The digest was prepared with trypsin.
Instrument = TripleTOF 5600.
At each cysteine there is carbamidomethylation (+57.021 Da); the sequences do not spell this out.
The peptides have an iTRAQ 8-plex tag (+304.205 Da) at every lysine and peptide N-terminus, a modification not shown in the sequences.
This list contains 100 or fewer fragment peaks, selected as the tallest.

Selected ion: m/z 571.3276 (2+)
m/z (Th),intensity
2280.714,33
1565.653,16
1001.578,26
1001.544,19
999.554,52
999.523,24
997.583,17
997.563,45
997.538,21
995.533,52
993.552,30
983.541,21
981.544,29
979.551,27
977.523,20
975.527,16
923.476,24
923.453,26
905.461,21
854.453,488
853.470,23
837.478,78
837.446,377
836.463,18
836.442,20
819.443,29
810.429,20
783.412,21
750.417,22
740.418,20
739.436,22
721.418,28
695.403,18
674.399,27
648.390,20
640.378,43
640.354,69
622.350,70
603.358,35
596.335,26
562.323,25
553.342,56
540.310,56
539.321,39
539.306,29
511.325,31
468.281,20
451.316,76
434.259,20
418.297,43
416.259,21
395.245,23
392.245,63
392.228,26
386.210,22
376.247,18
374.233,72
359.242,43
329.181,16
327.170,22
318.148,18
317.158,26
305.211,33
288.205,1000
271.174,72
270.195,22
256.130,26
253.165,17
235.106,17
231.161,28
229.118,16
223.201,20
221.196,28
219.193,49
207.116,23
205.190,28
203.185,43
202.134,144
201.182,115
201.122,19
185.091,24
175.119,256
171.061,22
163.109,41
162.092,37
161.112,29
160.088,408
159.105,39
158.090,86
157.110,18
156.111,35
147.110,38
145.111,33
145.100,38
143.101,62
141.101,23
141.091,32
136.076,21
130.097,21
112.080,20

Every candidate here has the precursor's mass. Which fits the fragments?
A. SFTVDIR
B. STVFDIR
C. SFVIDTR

A: SFTVDIR. Match counts for b and y ions: 9 for A, 6 for B and 5 for C.

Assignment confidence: 99%
Matched peaks: 157.110 [y(1)-H2O] | 158.090 [y(1)-NH3] | 175.119 [y(1)] | 201.122 [int. TV] | 229.118 [int. DI] | 270.195 [y(2)-H2O] | 271.174 [y(2)-NH3] | 288.205 [y(2)] | 305.211 [cleaved tag] | 386.210 [y(3)-NH3] | 392.245 [b(1)] | 511.325 [a(2)] | 539.306 [b(2)] | 562.323 [p-H2O 2+] | 603.358 [y(5)] | 622.350 [b(3)-H2O] | 640.354 [b(3)] | 721.418 [b(4)-H2O] | 739.436 [b(4)] | 750.417 [y(6)] | 836.442 [b(5)-H2O] | 854.453 [b(5)]